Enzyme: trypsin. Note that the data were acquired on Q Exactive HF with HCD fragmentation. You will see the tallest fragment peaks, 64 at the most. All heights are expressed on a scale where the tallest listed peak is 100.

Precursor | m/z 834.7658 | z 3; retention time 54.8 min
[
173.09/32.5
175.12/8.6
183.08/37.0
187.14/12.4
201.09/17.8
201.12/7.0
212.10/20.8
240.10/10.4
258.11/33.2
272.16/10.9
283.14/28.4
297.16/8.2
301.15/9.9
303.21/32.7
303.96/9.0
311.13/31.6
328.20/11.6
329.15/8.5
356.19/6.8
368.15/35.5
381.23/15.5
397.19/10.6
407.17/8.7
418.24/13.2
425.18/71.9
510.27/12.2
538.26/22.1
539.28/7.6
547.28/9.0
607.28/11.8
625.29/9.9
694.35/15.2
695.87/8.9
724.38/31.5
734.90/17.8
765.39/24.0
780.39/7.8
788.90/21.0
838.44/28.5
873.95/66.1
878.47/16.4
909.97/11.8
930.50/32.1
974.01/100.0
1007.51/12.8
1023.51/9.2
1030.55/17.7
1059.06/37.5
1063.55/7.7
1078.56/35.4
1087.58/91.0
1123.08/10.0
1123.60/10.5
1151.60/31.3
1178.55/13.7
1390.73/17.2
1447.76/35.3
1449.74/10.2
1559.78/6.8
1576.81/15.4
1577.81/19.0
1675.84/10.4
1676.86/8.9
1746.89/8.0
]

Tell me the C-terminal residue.
Lysine, i.e. K.

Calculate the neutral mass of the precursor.
Neutral mass: 2501.276 Da; formula: (m/z − 1.00728) × 3.

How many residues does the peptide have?
Its length is 25 residues.

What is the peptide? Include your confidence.
EAGAGGLSIAVEGPSKAEIAFEDRK
Conf.: almost certain, 99%

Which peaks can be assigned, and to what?
a2: 173.09
b2-H2O: 183.08
b2: 201.09
int(LS): 201.12
b3-H2O: 240.10
b3: 258.11
int(SIA): 272.16
a4: 301.15
y2: 303.21
b4-H2O: 311.13
b4: 329.15
b5-H2O: 368.15
y3: 418.24
b6-H2O: 425.18
b7-H2O: 538.26
y4: 547.28
b8-H2O: 625.29
y5: 694.35
y12^2: 695.87
y13^2: 724.38
y6: 765.39
y14-NH3^2: 780.39
y14^2: 788.90
y15^2: 838.44
y16^2: 873.95
y7: 878.47
y17^2: 930.50
y18^2: 974.01
y8: 1007.51
y19^2: 1030.55
y20^2: 1059.06
y9: 1078.56
y21^2: 1087.58
y22^2: 1123.08
y23^2: 1151.60
y12: 1390.73
y13: 1447.76
y14-NH3: 1559.78
y14: 1576.81
y14 isotope: 1577.81
y16: 1746.89